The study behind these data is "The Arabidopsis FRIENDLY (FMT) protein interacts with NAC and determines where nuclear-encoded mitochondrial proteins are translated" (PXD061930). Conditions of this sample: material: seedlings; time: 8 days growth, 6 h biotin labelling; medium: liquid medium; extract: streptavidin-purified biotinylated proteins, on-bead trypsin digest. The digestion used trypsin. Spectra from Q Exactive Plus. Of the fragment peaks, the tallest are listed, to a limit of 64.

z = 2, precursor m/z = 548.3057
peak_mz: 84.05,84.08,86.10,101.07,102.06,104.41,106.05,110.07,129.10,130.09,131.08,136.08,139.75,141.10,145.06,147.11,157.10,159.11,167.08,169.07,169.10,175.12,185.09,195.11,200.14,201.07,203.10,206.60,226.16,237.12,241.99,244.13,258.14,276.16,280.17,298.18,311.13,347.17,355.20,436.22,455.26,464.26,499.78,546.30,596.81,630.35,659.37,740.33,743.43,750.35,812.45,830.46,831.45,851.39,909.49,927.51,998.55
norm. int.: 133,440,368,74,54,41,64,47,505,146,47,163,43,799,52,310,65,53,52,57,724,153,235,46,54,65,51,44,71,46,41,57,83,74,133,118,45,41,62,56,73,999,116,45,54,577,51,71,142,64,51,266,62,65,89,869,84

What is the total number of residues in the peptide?
10 residues in total.

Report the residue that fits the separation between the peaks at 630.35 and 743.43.
The gap comes to 113.08. The residue that fits is leucine or isoleucine (L/I), residue mass 113.08.

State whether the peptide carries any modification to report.
No modifications to list.

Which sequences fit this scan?
PAPSLPKEEK
Match confidence: 99%
Also possible: none found

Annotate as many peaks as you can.
464.26: y8++; 927.51: y8+; 141.10: a2+; 169.10: b2+; 630.35: y5+; 129.10: y1-H2O+; 84.08: imm K-NH3; 86.10: imm L/I; 147.11: y1+; 830.46: y7+; 185.09: internal-PS; 130.09: y1-NH3+; 743.43: y6+; 84.05: imm E-H2O; 499.78: y9++; 998.55: y9+; 258.14: y2-H2O+; 276.16: y2+; 455.26: y8-H2O++; 226.16: internal-PK; 157.10: internal-PS-CO; 355.20: internal-PKE; 102.06: imm E; 167.08: internal-PS-H2O; 812.45: y7-H2O+